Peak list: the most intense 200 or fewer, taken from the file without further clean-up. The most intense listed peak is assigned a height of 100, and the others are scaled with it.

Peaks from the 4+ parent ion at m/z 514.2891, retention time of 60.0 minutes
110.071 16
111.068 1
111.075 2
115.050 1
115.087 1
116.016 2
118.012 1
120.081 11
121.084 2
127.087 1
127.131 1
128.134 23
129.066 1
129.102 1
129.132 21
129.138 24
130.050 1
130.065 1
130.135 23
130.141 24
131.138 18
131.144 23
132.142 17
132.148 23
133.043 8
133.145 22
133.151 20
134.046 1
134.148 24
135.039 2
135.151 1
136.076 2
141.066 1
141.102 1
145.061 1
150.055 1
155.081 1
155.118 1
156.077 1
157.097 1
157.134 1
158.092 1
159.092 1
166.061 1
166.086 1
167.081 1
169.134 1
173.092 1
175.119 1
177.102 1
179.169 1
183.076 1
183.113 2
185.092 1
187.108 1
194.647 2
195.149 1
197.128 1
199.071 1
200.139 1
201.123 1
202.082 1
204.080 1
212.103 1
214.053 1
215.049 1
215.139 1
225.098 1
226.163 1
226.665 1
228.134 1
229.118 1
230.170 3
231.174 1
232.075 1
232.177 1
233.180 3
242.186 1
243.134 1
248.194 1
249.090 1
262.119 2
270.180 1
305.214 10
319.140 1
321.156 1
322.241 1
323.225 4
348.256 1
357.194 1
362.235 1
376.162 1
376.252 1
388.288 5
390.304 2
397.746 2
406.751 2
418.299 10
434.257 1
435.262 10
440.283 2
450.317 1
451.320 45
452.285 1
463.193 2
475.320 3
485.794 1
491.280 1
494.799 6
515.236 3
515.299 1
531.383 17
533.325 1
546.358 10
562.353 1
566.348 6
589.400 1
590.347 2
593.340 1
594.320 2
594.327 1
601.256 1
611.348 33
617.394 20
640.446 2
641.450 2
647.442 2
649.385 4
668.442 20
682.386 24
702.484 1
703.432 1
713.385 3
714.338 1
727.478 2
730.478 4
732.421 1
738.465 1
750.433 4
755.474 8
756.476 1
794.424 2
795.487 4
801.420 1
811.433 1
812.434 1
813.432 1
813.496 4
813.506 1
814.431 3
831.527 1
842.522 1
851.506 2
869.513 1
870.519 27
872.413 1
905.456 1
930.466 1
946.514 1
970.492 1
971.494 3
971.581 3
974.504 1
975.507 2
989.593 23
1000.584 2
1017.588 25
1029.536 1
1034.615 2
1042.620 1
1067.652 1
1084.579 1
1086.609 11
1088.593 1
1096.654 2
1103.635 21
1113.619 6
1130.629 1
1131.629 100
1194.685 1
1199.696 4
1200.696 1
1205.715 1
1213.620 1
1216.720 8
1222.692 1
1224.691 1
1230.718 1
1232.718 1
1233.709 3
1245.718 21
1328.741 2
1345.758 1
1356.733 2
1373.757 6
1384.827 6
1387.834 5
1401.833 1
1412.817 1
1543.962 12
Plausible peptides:
1. [TMTpro]-IIHSGGFNLEAC[Carbamidomethyl]K[TMTpro], 99%
PTMs: a TMTpro tag on the N-terminus, carbamidomethylation on C12 and a TMTpro tag on K13
Precursor mass error: -0.1 ppm
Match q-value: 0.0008
Protein: Guanine nucleotide-binding protein G(z) subunit alpha (Gnaz, P19627)
Position in protein: 55-67
Observed mass: 2053.127 Da
Interpreted peaks: imm. H at 110.071 | imm. H iso1 at 111.075 | imm. F at 120.081 | imm. F iso1 at 121.084 | tag reporter at 127.131 | tag reporter at 128.134 | tag reporter at 129.132 | tag reporter at 129.138 | tag reporter at 130.135 | tag reporter at 130.141 | tag reporter at 131.138 | tag reporter at 131.144 | tag reporter at 132.142 | tag reporter at 132.148 | imm. C(cam) at 133.043 | tag reporter at 133.145 | tag reporter at 133.151 | imm. C(cam) iso1 at 134.046 | tag reporter at 134.148 | tag reporter at 135.151 | int(SGG) at 202.082 | y1²⁺ at 226.163 | y1²⁺ iso1 at 226.665 | int(GGF) at 262.119 | cleaved tag at 305.214 | int(GFN) at 319.140 | int(GGFN) at 376.162 | a1 at 390.304 | b5-H2O²⁺ at 397.746 | b5²⁺ at 406.751 | b1 at 418.299 | b6²⁺ at 435.262 | y1 at 451.320 | b2 at 531.383 | y2-H2O at 593.340 | y2-NH3 at 594.327 | y2 at 611.348 | a3 at 640.446 | b3 at 668.442 | y3 at 682.386 | a4 at 727.478 | b4 at 755.474 | b4 iso1 at 756.476 | y4 at 811.433 | y4 iso1 at 812.434 | b6-H2O at 851.506 | b6 at 869.513 | b8 at 1130.629

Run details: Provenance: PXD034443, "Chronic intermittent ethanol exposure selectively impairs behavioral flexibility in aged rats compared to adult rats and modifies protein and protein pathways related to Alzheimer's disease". Origin (species): Rattus norvegicus. Experimental condition: material: hippocampus; time: aged (70 weeks old at start); tmt mix: ethanol gavage and water gavage rats; fraction: 12. enzyme=trypsin. Spectrometer: Q Exactive HF.